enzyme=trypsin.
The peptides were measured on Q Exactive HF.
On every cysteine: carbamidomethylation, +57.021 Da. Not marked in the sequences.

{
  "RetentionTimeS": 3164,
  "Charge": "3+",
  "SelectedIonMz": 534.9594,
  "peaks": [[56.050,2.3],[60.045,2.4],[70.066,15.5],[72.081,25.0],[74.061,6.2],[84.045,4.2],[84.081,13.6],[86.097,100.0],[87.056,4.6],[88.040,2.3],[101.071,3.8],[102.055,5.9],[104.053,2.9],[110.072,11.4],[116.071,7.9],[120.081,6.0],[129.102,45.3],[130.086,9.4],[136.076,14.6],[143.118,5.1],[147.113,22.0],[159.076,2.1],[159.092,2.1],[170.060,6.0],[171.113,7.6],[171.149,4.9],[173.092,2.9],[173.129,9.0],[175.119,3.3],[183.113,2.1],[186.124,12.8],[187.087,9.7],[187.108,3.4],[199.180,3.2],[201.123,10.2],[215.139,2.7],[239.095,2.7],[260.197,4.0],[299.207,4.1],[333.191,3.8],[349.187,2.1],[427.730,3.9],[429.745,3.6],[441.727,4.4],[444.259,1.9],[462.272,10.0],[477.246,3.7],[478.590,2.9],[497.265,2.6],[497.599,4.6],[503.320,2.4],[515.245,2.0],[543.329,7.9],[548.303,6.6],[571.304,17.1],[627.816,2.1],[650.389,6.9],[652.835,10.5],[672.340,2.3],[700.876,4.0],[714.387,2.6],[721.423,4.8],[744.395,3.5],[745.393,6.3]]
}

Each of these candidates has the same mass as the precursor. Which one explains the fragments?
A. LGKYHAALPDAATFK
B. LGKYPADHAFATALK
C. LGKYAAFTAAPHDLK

Answer: B
How many b and y ions match? 8 for A, 16 for B and 10 for C.

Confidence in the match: 0.99
Peak labels:
- 70.07: immonium P
- 74.06: y1 2+
- 84.08: immonium K-NH3
- 86.10: immonium L/I
- 88.04: immonium D
- 110.07: immonium H
- 120.08: immonium F
- 129.10: y1-H2O
- 130.09: y1-NH3
- 136.08: immonium Y
- 143.12: a2
- 147.11: y1
- 171.11: b2
- 173.09: int. AT
- 186.12: int. GK
- 260.20: y2
- 299.21: b3
- 349.19: int. GKY
- 429.75: y8 2+
- 441.73: b8 2+
- 444.26: b4-H2O
- 462.27: b4
- 477.25: b9 2+
- 497.27: y14 3+
- 497.60: y14 3+ 13C
- 503.32: y5
- 571.30: y11 2+
- 627.82: b12-H2O 2+
- 650.39: y6
- 652.84: y12 2+
- 672.34: b13 2+
- 721.42: y7
- 745.39: b7